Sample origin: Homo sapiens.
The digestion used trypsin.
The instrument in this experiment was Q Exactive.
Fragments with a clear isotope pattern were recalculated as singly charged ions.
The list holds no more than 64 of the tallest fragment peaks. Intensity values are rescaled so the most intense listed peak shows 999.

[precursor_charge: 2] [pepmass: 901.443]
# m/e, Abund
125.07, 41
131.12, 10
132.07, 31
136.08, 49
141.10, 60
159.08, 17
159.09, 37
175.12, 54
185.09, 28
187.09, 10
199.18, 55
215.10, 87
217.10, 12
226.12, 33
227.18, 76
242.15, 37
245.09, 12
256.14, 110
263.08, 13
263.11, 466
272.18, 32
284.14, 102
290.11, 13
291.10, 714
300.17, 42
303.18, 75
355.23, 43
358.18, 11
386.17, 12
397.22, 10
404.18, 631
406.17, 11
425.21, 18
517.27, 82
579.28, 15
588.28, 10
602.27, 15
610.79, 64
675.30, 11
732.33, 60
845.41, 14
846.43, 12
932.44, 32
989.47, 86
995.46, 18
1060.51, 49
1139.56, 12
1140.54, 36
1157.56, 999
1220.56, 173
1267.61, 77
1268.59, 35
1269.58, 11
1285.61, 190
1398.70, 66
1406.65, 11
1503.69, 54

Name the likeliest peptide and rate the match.
(ac)-TM(ox)LLQPAGSLGSYSYR - very likely, 85%

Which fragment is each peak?
136.08,imm. Y
175.12,y1
199.18,internal LL-CO
226.12,internal QP
227.18,internal LL
242.15,internal LQ
263.11,a2
291.10,b2
355.23,internal LLQ
386.17,b3-H2O
404.18,b3
425.21,y3
517.27,b4
579.28,y11++
588.28,y4
675.30,y5
732.33,y6
845.41,y7
932.44,y8
989.47,y9
1060.51,y10
1139.56,y11-H2O
1157.56,y11
1267.61,y12-H2O
1268.59,y12-NH3
1285.61,y12
1398.70,y13

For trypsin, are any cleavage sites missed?
Count: 0.

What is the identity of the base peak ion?
The ion y11 accounts for m/z 1157.56: the last 11 residues (PAGSLGSYSYR), charge 1+.

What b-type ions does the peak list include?
b2, b3 and b4.